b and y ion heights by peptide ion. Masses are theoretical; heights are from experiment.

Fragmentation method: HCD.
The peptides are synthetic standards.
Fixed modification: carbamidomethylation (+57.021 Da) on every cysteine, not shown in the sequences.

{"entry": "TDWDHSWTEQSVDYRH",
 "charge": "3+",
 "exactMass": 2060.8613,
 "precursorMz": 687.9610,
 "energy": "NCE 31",
 "moz": [156.0768,217.0819,238.1242,295.6377,312.1779,345.1719,388.6879,403.1612,452.7172,464.6828,475.2412,515.2067,517.2385,518.1882,567.7623,579.7280,590.2681,643.7573,655.2471,687.2733,689.3365,704.3180,742.2791,772.8475,776.3686,830.3610,904.4272,923.4006,928.3584,953.9032,980.9141,1029.4061,1033.4697,1134.5175,1158.4487,1286.5072,1320.5967,1373.5393,1407.6288],
 "abundance": [0.92,0.31,0.10,0.10,0.10,0.12,0.14,0.02,0.03,0.04,1.00,0.06,0.03,0.02,0.05,0.08,0.99,0.04,0.17,0.04,0.44,0.05,0.22,0.08,0.89,0.05,0.31,0.06,0.17,0.05,0.03,0.18,0.12,0.07,0.18,0.05,0.03,0.03,0.03],
 "ann": ["y1","b2","y3²⁺","y4²⁺","y2","y5²⁺","y6²⁺","b3","y7²⁺","b7²⁺","y3","b8²⁺","y8²⁺","b4","y9²⁺","b9²⁺","y4","b10²⁺","b5","b11²⁺","y5","y11²⁺","b6","y12²⁺","y6","y13²⁺","y7","y14²⁺","b7","b15²⁺","y15²⁺","b8","y8","y9","b9","b10","y10","b11","y11"]}

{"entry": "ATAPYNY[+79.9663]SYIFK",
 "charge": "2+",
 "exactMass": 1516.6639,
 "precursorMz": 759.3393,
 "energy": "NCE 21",
 "moz": [294.1812,637.7783,673.2969,723.8207,900.3903,1014.4332,1177.4966,1274.5493],
 "abundance": [0.02,1.00,0.31,0.01,0.01,0.02,0.01,0.07],
 "ann": ["y2","y9²⁺","y10²⁺","y11²⁺","y6","y7","y8","y9"]}

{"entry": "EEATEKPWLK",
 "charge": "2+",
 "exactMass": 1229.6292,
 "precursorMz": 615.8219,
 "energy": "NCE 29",
 "moz": [147.1128,259.0925,260.1969,330.1296,400.7369,431.1772,446.2762,451.2607,486.7793,543.3289,551.3006,560.2198,671.4239,785.3676,800.4665,901.5142,971.4469,972.5513,1084.5310,1101.5939],
 "abundance": [0.68,0.64,0.29,0.16,0.02,0.06,0.10,0.26,1.00,0.96,0.33,0.06,0.58,0.02,0.41,0.61,0.11,0.86,0.18,0.05],
 "ann": ["y1","b2","y2","b3","y6²⁺","b4","y3","y7²⁺","y8²⁺","y4","y9²⁺","b5","y5","b7","y6","y7","b8","y8","b9","y9"]}

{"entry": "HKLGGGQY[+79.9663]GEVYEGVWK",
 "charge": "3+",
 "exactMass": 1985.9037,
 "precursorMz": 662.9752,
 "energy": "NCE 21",
 "moz": [147.1128,266.1612,333.1921,440.7318,461.2025,489.2820,489.7133,554.2346,603.7688,618.3246,678.3682,685.3005,749.8218,778.3325,781.3879,827.8667,861.3822,880.4564,920.9064,925.4297,1009.4989,1066.5204,1107.4619,1309.5500],
 "abundance": [0.11,0.08,0.22,0.10,0.39,0.19,0.27,0.67,1.00,0.20,0.14,0.27,0.28,0.15,0.85,0.35,0.21,0.35,0.19,0.12,0.13,0.21,0.09,0.09],
 "ann": ["y1","b2","y2","y7²⁺","b8²⁺","y4","b9²⁺","b10²⁺","b11²⁺","y5","b7","b12²⁺","b13²⁺","b14²⁺","y6","b15²⁺","y15²⁺","y7","b16²⁺","y16²⁺","y8","y9","b10","y10"]}

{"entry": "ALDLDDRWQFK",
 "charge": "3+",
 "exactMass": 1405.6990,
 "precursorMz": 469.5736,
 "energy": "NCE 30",
 "moz": [147.1128,185.1284,294.1812,300.1554,382.7137,440.2272,497.7407,554.2827,608.3191,611.7962,668.3383,764.4202,879.4471,994.4741],
 "abundance": [0.11,0.10,0.10,0.02,0.04,0.17,0.06,0.23,0.02,1.00,0.20,0.03,0.02,0.07],
 "ann": ["y1","b2","y2","b3","y5²⁺","y6²⁺","y7²⁺","y8²⁺","y4","y9²⁺","y10²⁺","y5","y6","y7"]}

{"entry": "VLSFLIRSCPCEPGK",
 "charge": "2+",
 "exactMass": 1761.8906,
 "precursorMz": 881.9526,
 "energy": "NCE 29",
 "moz": [147.1128,204.1343,213.1598,300.1918,301.1870,430.2296,658.8261,687.3130,732.3604,775.8763,829.5294,832.4184,934.3757,1076.5922,1090.4768,1203.5609,1316.6449,1333.6755,1462.7181,1463.7134,1550.7454,1616.7924],
 "abundance": [0.14,0.11,0.08,0.03,1.00,0.03,0.04,0.19,0.04,0.16,0.08,0.09,0.03,0.27,0.09,0.09,0.04,0.06,0.71,0.27,0.08,0.03],
 "ann": ["y1","y2","b2","b3","y3","y4","y11²⁺","y6","y12²⁺","y13²⁺","b7","y14²⁺","y8","b9","y9","y10","y11","b11","b12","y12","y13","b14"]}

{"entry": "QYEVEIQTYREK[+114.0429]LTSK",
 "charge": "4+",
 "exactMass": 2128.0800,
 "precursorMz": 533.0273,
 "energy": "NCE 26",
 "moz": [147.1128,234.1448,292.1292,335.1925,413.8946,421.1718,448.2766,456.5808,488.2827,494.2755,520.2402,569.8144,570.3124,613.3267,620.3382,649.2828,661.6655,667.6811,684.3675,740.9095,762.3668,805.4308,854.9650],
 "abundance": [0.05,0.02,0.05,0.03,0.02,0.07,0.02,0.05,0.04,0.04,0.14,0.19,0.13,0.19,1.00,0.39,0.40,0.40,0.88,0.20,0.06,0.07,0.03],
 "ann": ["y1","y2","b2","y3","y9³⁺","b3","y4","y10³⁺","y7²⁺","y11³⁺","b4","y8²⁺","y13³⁺","y14³⁺","y9²⁺","b5","b15³⁺","y15³⁺","y10²⁺","y11²⁺","b6","y12²⁺","y13²⁺"]}

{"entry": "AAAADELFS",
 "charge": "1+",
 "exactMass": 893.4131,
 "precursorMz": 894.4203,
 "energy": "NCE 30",
 "moz": [143.0815,214.1186,253.1183,285.1557,366.2024,400.1827,529.2253,642.3093,789.3777],
 "abundance": [0.34,0.71,0.29,0.37,0.03,0.61,1.00,0.56,0.05],
 "ann": ["b2","b3","y2","b4","y3","b5","b6","b7","b8"]}

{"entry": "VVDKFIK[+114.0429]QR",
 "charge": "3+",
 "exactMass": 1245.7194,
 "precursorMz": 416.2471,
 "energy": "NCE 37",
 "moz": [175.1190,199.1441,303.1775,329.7034,403.2376,467.2851,472.7818,524.7985,545.3154,574.3328,589.3344,658.3995,805.4679,933.5629,1048.5898],
 "abundance": [0.32,0.07,0.29,0.01,0.01,0.14,0.02,0.06,0.69,0.02,0.02,0.81,1.00,0.08,0.05],
 "ann": ["y1","b2","y2","y4²⁺","y5²⁺","y6²⁺","b7²⁺","y7²⁺","y3","y8²⁺","b5","y4","y5","y6","y7"]}

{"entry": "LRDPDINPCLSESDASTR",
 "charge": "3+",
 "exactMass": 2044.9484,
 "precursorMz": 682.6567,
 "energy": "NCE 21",
 "moz": [276.1666,363.1987,412.7167,426.6883,434.2358,461.2431,483.2303,541.2584,549.2627,597.2991,597.8004,611.7720,636.2947,641.3165,668.7935,705.8377,710.3832,749.3538,765.3373,806.8672,824.4261,842.3858,852.3694,965.4534,1081.5095,1125.4841,1194.5936,1222.5369],
 "abundance": [0.02,0.04,0.09,0.02,0.04,0.04,0.03,0.18,0.08,0.06,0.25,1.00,0.25,0.11,0.10,0.09,0.12,0.04,0.13,0.02,0.58,0.03,0.44,0.16,0.05,0.03,0.03,0.10],
 "ann": ["y2","y3","b7²⁺","y8²⁺","y4","b8²⁺","y9²⁺","b9²⁺","y5","b5","b10²⁺","y11²⁺","y6","b11²⁺","y12²⁺","b12²⁺","b6","b13²⁺","y7","b14²⁺","b7","b15²⁺","y8","y9","b9","y10","b10","y11"]}

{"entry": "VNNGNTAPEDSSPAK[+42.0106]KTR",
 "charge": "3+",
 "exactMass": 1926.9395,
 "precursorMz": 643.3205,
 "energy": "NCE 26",
 "moz": [214.1186,276.1666,328.1616,371.7321,385.1830,404.2616,415.2481,458.7642,499.2259,516.2776,580.7990,600.2736,629.3253,664.8439,671.3107,715.3677,742.4570,772.3892,800.8999,829.4890,857.9214,914.9428,916.5211,1031.5480,1257.6433],
 "abundance": [0.31,0.02,0.05,0.09,0.03,0.02,0.02,0.07,0.02,0.03,0.02,0.02,1.00,0.47,0.02,0.35,0.10,0.23,0.52,0.02,0.90,0.22,0.06,0.03,0.16],
 "ann": ["b2","y2","b3","y6²⁺","b4","y3","y7²⁺","y8²⁺","b5","y9²⁺","y10²⁺","b6","y11²⁺","y12²⁺","b7","y13²⁺","y6","y14²⁺","y15²⁺","y7","y16²⁺","y17²⁺","y8","y9","y11"]}